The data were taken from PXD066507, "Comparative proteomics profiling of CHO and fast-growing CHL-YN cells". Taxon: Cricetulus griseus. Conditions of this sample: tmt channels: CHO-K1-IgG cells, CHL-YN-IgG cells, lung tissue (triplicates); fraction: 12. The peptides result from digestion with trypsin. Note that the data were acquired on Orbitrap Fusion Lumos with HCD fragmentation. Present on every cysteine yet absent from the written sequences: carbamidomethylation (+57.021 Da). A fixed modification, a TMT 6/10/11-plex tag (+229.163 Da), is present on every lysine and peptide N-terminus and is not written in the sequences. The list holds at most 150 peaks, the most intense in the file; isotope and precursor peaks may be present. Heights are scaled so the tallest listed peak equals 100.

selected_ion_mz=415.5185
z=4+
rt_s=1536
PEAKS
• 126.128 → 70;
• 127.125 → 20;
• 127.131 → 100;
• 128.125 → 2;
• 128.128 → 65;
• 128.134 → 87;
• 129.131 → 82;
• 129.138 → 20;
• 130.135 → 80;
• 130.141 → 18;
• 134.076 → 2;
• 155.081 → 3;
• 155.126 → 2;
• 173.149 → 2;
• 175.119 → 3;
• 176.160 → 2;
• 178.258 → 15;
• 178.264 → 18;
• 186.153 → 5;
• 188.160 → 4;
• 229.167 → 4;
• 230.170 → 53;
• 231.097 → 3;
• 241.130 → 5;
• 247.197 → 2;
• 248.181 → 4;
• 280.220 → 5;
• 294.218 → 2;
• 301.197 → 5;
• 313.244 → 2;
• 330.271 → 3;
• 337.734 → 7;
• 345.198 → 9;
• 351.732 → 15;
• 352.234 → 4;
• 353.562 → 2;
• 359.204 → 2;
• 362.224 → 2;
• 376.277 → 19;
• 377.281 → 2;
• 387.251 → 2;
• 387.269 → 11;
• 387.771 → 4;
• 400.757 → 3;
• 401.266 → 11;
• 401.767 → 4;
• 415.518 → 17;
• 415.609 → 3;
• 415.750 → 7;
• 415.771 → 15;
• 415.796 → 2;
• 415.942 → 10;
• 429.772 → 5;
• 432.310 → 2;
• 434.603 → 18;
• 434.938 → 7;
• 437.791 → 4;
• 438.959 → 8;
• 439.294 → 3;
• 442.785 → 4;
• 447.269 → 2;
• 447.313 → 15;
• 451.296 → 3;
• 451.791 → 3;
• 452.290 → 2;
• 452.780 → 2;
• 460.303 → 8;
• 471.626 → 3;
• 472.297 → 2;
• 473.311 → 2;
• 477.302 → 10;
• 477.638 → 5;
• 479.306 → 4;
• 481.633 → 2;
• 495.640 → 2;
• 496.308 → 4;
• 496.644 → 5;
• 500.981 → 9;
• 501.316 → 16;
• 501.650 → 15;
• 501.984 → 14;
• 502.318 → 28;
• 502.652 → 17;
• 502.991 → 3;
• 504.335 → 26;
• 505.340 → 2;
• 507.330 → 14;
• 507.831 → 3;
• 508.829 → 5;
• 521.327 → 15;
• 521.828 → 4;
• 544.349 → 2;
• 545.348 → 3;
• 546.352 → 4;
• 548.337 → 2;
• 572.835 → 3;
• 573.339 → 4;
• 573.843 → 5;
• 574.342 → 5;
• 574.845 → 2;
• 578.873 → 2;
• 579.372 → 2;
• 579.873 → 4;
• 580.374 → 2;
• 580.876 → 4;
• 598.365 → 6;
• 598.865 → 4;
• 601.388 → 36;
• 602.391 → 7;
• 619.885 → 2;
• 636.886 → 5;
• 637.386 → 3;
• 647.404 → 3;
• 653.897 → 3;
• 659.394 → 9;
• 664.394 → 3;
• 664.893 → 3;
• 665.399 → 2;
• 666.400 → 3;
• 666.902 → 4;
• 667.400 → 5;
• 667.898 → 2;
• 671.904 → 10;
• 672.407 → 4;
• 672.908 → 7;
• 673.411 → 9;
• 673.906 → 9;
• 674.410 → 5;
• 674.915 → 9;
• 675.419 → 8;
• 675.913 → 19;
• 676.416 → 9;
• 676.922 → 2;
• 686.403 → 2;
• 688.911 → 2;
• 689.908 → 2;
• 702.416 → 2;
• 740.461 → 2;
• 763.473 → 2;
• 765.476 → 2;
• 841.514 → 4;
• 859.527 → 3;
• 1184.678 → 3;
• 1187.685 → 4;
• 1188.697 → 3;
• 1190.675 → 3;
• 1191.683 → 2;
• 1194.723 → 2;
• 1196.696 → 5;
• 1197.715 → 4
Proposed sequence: DKVTRPGAK (prob. 99%)
Elemental formula: C65[13C]12H134N17[15N]3O19
Theoretical neutral mass: 1658.0448 Da
Mass error: +0.1 ppm
Bond coverage: 8 of 8
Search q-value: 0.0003
Precursor neutral mass: 1658.045 Da
Annotation: 126.13 reporter ion, 127.13 reporter ion, 127.13 reporter ion, 128.13 reporter ion, 128.13 reporter ion, 128.13 reporter ion, 129.13 reporter ion, 129.14 reporter ion, 130.14 reporter ion, 130.14 reporter ion, 230.17 whole tag, 301.20 y4^2, 345.20 b1, 351.73 b2^2, 352.23 b2^2+i, 353.56 b5^3, 376.28 y1, 377.28 y1+i, 401.27 b3^2, 401.77 b3^2+i, 415.52 p^4, 415.77 p^4+i, 429.77 y6^2, 438.96 y8^3, 439.29 y8^3+i, 442.79 b4-18^2, 447.31 y2, 451.79 b4^2, 452.29 b4^2+i, 479.31 y7^2, 504.34 y3, 505.34 y3+i, 521.33 b5-17^2, 521.83 b5-17^2+i, 598.37 b7-17^2, 598.87 b7-17^2+i, 601.39 y4, 602.39 y4+i, 740.46 y5-17, 841.51 y6-17